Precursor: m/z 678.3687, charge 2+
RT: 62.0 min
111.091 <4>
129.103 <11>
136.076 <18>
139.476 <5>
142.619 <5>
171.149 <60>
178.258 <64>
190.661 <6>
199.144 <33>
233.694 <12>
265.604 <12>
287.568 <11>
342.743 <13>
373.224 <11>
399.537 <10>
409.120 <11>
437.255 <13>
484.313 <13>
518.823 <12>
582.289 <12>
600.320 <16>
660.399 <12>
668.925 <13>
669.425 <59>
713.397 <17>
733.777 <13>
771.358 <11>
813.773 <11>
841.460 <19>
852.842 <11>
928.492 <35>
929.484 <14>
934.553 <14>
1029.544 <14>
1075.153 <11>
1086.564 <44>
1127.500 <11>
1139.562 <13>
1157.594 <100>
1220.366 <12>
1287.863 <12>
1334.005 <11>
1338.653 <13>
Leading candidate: VVAGTSQLYVYR
Posterior probability: 0.99
PTMs: none; Theoretical neutral mass: 1354.7245 Da; Error: -1.2 ppm; Share of listed intensity explained: 46%; Cleavages seen: 8 of 11; From protein: Cleavage and polyadenylation specificity factor subunit 1 (CPSF1, Q10570); Residues: 31-42; Species: Homo sapiens; Order not fixed by the main ion series: V10-R12
Fragment assignments:
* 437.26 = y3
* 600.32 = y4
* 713.40 = y5
* 841.46 = y6
* 928.49 = y7
* 1029.54 = y8
* 1086.56 = y9
* 1157.59 = y10
* 199.14 = b2
* 1139.56 = y10-H2O
* 171.15 = a2
* 136.08 = immonium Y

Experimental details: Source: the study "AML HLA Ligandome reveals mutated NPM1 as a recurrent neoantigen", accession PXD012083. Source species: Homo sapiens. Conditions of this sample: clinical group: acute myeloid leukemia; extract: HLA-bound peptides (immunoprecipitation). Digestion enzyme: none used. Fragmentation | HCD.